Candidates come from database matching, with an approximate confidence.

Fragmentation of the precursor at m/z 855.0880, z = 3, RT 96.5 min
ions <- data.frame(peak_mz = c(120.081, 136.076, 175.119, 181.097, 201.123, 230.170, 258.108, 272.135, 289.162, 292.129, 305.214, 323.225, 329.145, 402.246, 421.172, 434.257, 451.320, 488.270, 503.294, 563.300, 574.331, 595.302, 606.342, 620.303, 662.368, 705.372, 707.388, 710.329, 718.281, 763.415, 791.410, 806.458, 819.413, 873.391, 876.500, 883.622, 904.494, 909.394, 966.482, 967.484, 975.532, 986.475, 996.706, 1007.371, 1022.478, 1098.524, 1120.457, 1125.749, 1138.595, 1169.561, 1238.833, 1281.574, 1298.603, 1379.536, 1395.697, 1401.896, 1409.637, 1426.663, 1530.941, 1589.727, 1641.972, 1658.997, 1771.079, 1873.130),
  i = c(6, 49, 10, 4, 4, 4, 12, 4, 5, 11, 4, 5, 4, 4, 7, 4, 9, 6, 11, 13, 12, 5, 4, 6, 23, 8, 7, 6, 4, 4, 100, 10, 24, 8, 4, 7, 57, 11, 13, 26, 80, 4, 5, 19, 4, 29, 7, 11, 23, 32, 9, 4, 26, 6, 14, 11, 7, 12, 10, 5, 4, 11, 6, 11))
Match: [TMTpro]-EEVELAYQEAMFNMATLNR
Match confidence: almost certain
Error: +0.1 ppm
Explained intensity: 59%
Backbone bonds with an ion: 16 of 18
Neutral mass: 2562.242 Da
Explained peaks: 120.081 is immonium F, 136.076 is immonium Y, 175.119 is y1, 258.108 is int QE, 272.135 is y2-NH3, 289.162 is y2, 292.129 is int YQ, 305.214 is tag ion, 329.145 is int QEA, 402.246 is y3, 421.172 is int YQE, 434.257 is b1, 503.294 is y4, 563.300 is b2, 574.331 is y5, 662.368 is b3, 705.372 is y6, 763.415 is a4, 791.410 is b4, 819.413 is y7, 876.500 is a5, 904.494 is b5, 966.482 is y8, 975.532 is b6, 1138.595 is b7, 1395.697 is b9

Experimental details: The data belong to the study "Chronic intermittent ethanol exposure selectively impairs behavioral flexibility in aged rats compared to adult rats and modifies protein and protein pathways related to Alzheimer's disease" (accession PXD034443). The sample was obtained from Rattus norvegicus. Experimental condition: material: hippocampus; time: young adult (8 weeks old at start); tmt mix: ethanol gavage and water gavage rats; fraction: 21. Digestion: trypsin. Spectrometer: Q Exactive HF.